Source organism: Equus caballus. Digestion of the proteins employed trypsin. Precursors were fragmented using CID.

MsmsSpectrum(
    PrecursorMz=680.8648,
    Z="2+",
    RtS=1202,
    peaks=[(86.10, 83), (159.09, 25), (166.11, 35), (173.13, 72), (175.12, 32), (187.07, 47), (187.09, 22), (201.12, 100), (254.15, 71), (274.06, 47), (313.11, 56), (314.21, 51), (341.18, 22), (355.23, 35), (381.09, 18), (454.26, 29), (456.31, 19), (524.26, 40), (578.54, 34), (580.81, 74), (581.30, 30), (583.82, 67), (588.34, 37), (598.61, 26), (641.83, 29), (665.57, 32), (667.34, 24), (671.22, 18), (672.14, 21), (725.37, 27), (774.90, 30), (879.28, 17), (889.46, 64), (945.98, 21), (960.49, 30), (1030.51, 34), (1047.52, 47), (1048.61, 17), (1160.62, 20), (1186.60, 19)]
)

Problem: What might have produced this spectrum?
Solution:
1. SIISAWDDGKIR (prob. 0.99)

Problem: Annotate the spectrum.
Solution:
mz,ion
175.12,y1
588.34,y5
889.46,y7
960.49,y8
1047.52,y9
524.26,y9++
1160.62,y10
580.81,y10++
201.12,b2
314.21,b3
1186.60,b11
1030.51,y9-NH3
454.26,b5-H2O
173.13,a2
86.10,imm L/I
159.09,imm W

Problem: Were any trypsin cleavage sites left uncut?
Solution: 1 in total, after K10.

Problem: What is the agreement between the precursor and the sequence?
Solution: Compared with the calculated m/z (680.8646), the error amounts to +0.3 ppm.

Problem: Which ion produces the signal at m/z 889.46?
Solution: The peak at m/z 889.46 belongs to y7, i.e. the last 7 residues (WDDGKIR), charge 1+.

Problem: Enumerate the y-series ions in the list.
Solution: y1, y5, y7, y8, y9 and y10.